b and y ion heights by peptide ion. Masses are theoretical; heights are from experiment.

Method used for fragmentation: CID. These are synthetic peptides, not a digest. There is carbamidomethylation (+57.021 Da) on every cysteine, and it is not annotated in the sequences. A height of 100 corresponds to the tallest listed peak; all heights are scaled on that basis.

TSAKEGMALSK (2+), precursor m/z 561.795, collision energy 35
189.087,4 <b2>
234.145,21 <y2>
259.134,2 <b5++>
260.124,2 <b3>
287.645,3 <b6++>
303.668,3 <y6++>
347.229,12 <y3>
353.165,2 <b7++>
368.189,19 <y7++>
388.219,12 <b4>
418.266,16 <y4>
432.236,26 <y8++>
445.226,7 <b9++>
467.755,91 <y9++>
488.742,24 <b10++>
511.271,54 <y10++>
517.262,41 <b5>
549.307,25 <y5>
574.283,5 <b6>
606.328,65 <y6>
705.324,10 <b7>
735.371,100 <y7>
776.361,22 <b8>
863.466,35 <y8>
889.445,37 <b9>
934.503,26 <y9>
976.477,38 <b10>
1021.535,2 <y10>

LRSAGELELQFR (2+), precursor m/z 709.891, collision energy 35
270.192,11 <b2>
322.187,12 <y2>
357.224,5 <b3>
364.208,1 <b7++>
428.262,6 <b4>
450.246,11 <y3>
485.283,10 <b5>
549.301,4 <b10++>
563.330,86 <y4>
575.299,1 <y10++>
614.326,49 <b6>
622.835,7 <b11++>
653.349,8 <y11++>
692.373,100 <y5>
727.410,15 <b7>
805.457,55 <y6>
856.452,85 <b8>
934.499,10 <y7>
969.536,26 <b9>
991.521,32 <y8>
1062.558,19 <y9>
1097.595,30 <b10>
1149.590,63 <y10>
1244.663,36 <b11>

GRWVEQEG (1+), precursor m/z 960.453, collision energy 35
333.140,2 <y3>
400.209,4 <b3>
499.278,8 <b4>
561.251,2 <y5>
628.320,88 <b5>
747.331,6 <y6>
756.379,22 <b6>
885.421,100 <b7>
903.432,12 <y7>

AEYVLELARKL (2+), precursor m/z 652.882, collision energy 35
201.087,7 <b2>
260.197,9 <y2>
364.150,43 <b3>
365.235,6 <y6++>
416.298,25 <y3>
421.777,8 <y7++>
463.219,23 <b4>
471.311,13 <y8++>
487.335,51 <y4>
523.287,6 <b9++>
552.842,89 <y9++>
576.303,12 <b5>
587.335,20 <b10++>
600.419,48 <y5>
617.364,16 <y10++>
705.345,15 <b6>
729.462,81 <y6>
818.429,12 <b7>
842.546,100 <y7>
889.467,9 <b8>
941.614,24 <y8>
1045.568,40 <b9>
1104.678,11 <y9>
1173.663,2 <b10>

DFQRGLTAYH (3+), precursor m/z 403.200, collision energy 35
156.077,6 <y1>
246.116,11 <y4++>
263.103,27 <b2>
274.135,5 <b4++>
302.646,5 <b5++>
319.140,4 <y2>
331.169,1 <y6++>
359.188,66 <b6++>
390.177,16 <y3>
391.161,100 <b3>
409.219,4 <y7++>
409.711,10 <b7++>
445.230,2 <b8++>
473.249,96 <y8++>
491.225,58 <y4>
526.762,3 <b9++>
547.262,3 <b4>
604.284,4 <b5>
661.330,2 <y6>
717.368,5 <b6>